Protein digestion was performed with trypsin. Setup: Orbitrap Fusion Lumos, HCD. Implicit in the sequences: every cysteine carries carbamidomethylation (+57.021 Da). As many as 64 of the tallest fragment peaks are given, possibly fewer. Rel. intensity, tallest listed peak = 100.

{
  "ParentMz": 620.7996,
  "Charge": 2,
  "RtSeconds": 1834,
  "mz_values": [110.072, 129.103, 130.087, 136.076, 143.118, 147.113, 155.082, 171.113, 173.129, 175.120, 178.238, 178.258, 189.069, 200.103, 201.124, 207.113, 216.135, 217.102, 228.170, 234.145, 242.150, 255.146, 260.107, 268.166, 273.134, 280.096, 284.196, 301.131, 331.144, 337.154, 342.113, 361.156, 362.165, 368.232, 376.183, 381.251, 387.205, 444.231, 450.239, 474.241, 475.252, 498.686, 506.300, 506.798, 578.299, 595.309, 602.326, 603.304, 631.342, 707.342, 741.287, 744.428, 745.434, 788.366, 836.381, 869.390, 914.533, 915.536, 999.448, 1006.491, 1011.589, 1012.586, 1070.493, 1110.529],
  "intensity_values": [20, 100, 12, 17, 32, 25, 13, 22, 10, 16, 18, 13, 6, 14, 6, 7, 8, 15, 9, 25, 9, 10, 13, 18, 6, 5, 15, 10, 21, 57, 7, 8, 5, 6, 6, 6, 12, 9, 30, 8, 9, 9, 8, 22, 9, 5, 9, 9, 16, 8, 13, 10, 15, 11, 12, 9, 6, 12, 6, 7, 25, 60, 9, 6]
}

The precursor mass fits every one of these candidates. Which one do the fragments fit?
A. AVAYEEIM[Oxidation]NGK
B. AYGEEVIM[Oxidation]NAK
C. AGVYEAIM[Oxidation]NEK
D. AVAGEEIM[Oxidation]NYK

A
Count the b and y ions that match: 8 for A, 2 for B, 1 for C and 5 for D.

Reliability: 0.99
Assignments: 129.103 y1-H2O, 130.087 y1-NH3, 136.076 Y immonium, 143.118 a2, 147.113 y1, 171.113 b2, 242.150 b3, 387.205 b4-H2O, 578.299 y5, 707.342 y6, 836.381 y7, 999.448 y8, 1006.491 y9-CH4SO, 1070.493 y9